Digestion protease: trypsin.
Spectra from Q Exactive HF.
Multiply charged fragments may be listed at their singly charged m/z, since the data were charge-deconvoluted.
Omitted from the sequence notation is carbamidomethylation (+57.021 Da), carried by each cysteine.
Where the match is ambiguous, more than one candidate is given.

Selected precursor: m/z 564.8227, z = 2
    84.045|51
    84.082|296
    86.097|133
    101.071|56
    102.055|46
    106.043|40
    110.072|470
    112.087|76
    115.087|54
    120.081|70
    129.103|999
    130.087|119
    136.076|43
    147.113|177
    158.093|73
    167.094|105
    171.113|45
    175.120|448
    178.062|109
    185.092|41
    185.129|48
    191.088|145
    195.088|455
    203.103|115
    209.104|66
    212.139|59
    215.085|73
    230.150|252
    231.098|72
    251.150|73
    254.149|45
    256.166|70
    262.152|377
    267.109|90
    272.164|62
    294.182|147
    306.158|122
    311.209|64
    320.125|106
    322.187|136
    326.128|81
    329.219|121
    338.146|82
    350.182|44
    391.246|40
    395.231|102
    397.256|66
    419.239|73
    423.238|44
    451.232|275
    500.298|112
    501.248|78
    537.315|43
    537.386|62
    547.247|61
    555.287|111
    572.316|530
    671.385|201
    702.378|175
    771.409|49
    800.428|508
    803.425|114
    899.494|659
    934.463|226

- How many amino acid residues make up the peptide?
  Residue count: 10.

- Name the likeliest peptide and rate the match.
  TKVEVPAQTR
Posterior probability: 99%
Alternatives: none in contention

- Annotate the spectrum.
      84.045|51 [imm(E-H2O)]
    84.082|296 [imm(K-NH3)]
    86.097|133 [?]
    101.071|56 [imm(Q)]
    102.055|46 [imm(E)]
    106.043|40 [?]
    110.072|470 [?]
    112.087|76 [imm(R-NH3)]
    115.087|54 [?]
    120.081|70 [?]
    129.103|999 [?]
    130.087|119 [?]
    136.076|43 [?]
    147.113|177 [?]
    158.093|73 [y1-NH3]
    167.094|105 [?]
    171.113|45 [?]
    175.120|448 [y1]
    178.062|109 [?]
    185.092|41 [?]
    185.129|48 [?]
    191.088|145 [?]
    195.088|455 [?]
    203.103|115 [?]
    209.104|66 [?]
    212.139|59 [b2-H2O]
    215.085|73 [?]
    230.150|252 [b2]
    231.098|72 [?]
    251.150|73 [?]
    254.149|45 [?]
    256.166|70 [?]
    262.152|377 [?]
    267.109|90 [?]
    272.164|62 [?]
    294.182|147 [?]
    306.158|122 [?]
    311.209|64 [b3-H2O]
    320.125|106 [?]
    322.187|136 [?]
    326.128|81 [?]
    329.219|121 [b3]
    338.146|82 [?]
    350.182|44 [?]
    391.246|40 [?]
    395.231|102 [?]
    397.256|66 [?]
    419.239|73 [?]
    423.238|44 [?]
    451.232|275 [?]
    500.298|112 [?]
    501.248|78 [?]
    537.315|43 [?]
    537.386|62 [?]
    547.247|61 [?]
    555.287|111 [y5-NH3]
    572.316|530 [y5]
    671.385|201 [y6]
    702.378|175 [?]
    771.409|49 [?]
    800.428|508 [y7]
    803.425|114 [?]
    899.494|659 [y8]
    934.463|226 [?]